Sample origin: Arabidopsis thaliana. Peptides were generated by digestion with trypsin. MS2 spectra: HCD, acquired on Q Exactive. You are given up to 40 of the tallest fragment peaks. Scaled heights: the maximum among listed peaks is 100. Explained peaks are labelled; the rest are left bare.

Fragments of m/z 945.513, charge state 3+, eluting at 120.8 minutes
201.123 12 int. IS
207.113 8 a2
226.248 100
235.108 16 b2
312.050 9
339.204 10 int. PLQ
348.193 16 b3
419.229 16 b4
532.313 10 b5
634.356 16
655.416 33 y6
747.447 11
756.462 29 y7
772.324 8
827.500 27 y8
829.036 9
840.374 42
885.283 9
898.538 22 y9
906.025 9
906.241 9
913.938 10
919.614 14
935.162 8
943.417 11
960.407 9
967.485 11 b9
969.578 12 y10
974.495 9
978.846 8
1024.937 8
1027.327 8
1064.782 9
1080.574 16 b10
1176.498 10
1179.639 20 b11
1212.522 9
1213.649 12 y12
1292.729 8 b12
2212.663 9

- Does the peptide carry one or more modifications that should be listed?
  No modification to report.

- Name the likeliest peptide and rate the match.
  AYIALGSYQLVISEIDEAAATPLQAVK (prob. 99%)

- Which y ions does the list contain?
  y6, y7, y8, y9, y10 and y12.